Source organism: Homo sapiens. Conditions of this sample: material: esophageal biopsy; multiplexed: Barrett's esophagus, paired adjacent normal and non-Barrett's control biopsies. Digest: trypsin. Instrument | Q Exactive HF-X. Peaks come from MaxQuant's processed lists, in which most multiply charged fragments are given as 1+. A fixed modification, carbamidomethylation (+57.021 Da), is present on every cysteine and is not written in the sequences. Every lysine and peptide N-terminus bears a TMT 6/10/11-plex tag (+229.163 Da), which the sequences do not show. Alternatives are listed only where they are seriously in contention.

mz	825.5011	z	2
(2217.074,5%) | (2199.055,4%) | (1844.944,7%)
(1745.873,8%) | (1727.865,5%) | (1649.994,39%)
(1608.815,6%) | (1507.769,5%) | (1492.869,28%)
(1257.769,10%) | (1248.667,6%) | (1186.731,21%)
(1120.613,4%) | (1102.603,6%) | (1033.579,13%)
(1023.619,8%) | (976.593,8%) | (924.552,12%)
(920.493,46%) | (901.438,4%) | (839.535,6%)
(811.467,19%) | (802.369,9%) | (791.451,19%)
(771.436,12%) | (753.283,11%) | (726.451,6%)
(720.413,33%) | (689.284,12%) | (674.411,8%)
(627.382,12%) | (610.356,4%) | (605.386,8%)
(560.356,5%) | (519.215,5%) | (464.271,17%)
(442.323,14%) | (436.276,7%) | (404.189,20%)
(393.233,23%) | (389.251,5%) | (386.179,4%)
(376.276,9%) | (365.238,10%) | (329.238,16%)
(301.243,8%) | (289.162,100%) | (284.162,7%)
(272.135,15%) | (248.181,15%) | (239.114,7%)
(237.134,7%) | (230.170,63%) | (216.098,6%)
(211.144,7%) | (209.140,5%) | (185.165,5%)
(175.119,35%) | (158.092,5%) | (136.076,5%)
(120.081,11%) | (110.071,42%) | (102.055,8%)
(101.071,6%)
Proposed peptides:
1. YAPLHLVPLIER, very high, 99%
Error: +0.5 ppm | Intensity explained: 42% | Cleavages seen: 7 of 11 | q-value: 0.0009 | Observed mass: 1648.988 Da
Fragment ions:
| m/z | ion |
|---|---|
| 175.119 | y1 |
| 627.382 | y5 |
| 726.451 | y6 |
| 839.535 | y7 |
| 976.593 | y8 |
| 1186.731 | y10 |
| 1257.769 | y11 |
| 393.233 | b1 |
| 464.271 | b2 |
| 674.411 | b4 |
| 811.467 | b5 |
| 924.552 | b6 |
| 1023.619 | b7 |
| 158.092 | y1-NH3 |
| 610.356 | y5-NH3 |
| 365.238 | a1 |
| 436.276 | a2 |
| 1649.994 | parent |
| 560.356 | PLHLV internal |
| 102.055 | imm. E |
| 110.071 | imm. H |
| 136.076 | imm. Y |
| 230.170 | tag ion |